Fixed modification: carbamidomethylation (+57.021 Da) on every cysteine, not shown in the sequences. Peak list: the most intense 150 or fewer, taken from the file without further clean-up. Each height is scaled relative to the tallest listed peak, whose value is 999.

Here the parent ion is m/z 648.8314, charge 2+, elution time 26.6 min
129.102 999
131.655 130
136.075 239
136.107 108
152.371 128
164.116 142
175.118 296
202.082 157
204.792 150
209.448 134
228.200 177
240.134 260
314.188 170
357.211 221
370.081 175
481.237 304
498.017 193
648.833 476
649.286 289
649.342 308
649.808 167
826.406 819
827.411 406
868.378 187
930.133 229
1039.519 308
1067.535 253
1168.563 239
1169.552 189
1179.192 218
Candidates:
1) KEVNPFTGNYK, 99%
Mods: none
Molecular formula: C59H89N15O18
Calculated monoisotopic mass: 1295.6510 Da
Matched intensity: 53%
Bond coverage: 5 of 10
Peak annotations: 129.102 -> y1-H2O | 826.406 -> y7 | 648.833 -> prec²⁺ | 827.411 -> y7 isotope | 1039.519 -> y9 | 481.237 -> y4 | 240.134 -> b2-H2O | 136.075 -> immonium Y | 1168.563 -> y10 | 357.211 -> b3

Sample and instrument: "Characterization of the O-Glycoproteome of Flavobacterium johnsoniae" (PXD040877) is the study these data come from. Derived from Flavobacterium johnsoniae UW101. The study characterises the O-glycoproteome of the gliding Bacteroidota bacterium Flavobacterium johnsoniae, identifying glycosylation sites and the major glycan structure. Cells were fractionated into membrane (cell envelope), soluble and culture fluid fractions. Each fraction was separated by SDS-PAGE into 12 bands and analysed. Experimental condition: strain: UW101; extract: SDS-PAGE gel bands, trypsin digest. Digestion: trypsin. The instrument in this experiment was Orbitrap Fusion Lumos.